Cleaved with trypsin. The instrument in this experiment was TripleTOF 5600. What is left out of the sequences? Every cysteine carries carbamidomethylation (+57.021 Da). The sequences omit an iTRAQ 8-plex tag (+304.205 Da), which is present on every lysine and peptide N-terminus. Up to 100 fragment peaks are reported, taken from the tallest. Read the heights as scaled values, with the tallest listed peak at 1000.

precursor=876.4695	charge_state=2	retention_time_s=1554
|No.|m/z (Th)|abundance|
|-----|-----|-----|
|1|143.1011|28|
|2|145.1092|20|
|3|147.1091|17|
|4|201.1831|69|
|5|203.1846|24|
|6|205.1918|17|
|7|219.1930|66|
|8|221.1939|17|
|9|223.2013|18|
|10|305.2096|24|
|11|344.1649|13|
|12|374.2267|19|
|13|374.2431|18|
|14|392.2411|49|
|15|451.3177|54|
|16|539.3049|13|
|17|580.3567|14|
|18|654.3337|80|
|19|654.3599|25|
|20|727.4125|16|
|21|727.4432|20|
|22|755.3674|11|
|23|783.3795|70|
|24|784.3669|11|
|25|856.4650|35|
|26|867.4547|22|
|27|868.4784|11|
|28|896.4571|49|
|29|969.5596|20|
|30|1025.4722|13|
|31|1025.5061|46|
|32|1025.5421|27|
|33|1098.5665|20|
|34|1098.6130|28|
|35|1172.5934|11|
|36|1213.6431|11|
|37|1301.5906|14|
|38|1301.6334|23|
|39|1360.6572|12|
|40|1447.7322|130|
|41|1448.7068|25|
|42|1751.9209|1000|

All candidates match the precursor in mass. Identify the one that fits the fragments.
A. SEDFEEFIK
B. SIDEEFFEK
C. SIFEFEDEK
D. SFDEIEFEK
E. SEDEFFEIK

Best fit: D
The counts of b and y ions that match are 5 for A, 7 for B, 5 for C, 15 for D and 3 for E.

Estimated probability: 99%
Assignments:
y1+ 451.32
y2+ 580.36
y3+ 727.44
y4+ 856.47
y5+ 969.56
y6+ 1098.61
y7+ 1213.64
b1+ 392.24
b2+ 539.30
b3+ 654.33
b4+ 783.38
b5+ 896.46
b6+ 1025.51
b7+ 1172.59
b8+ 1301.63
precursor-H2O++ 867.45
precursor+ 1751.92
whole tag 305.21